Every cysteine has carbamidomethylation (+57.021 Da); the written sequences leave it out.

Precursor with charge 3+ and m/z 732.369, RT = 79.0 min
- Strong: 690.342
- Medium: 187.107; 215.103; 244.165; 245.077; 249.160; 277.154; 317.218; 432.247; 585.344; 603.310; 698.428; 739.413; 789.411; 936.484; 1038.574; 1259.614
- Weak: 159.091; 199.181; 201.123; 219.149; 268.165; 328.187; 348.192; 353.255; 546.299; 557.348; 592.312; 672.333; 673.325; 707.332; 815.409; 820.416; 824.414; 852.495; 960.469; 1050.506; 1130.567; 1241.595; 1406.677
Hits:
#1 LGPLGFLSTEDEFVSGNN(+0.98)GIK 0.98
Calculated mass: 2194.0794 Da; Matched intensity: 65%; From protein: Carboxylic ester hydrolase (PSYICH_LOCUS2120, A0A9P0CIA8); Location: 157-177; Order taken from the database: L1-P3, L4-F6, S8-D11, G16-N17, G19-K21
Annotation: internal-VS at 187.107 | internal-LS at 201.123 | internal-ED at 245.077 | b3 at 268.165 | y3 at 317.218 | internal-FLS at 348.192 | y4 at 432.247 | a6 at 557.348 | b6 at 585.344 | y6 at 603.310 | y7-18 at 672.333 | y7-17 at 673.325 | y7 at 690.342 | b7 at 698.428 | y8 at 789.411 | y9 at 936.484 | b11 at 1130.567 | b12-18 at 1241.595 | b12 at 1259.614 | b13 at 1406.677

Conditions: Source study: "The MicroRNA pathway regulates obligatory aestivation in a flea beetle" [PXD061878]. The specimen is from Psylliodes chrysocephalus. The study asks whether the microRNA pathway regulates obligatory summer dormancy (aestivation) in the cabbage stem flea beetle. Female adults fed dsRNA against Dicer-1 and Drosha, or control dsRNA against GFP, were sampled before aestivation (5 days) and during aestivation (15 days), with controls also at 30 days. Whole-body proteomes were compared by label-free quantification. Sample conditions: material: whole body, adult females (pool of 4). Peptides were generated by digestion with trypsin. These are HCD spectra acquired on Q Exactive.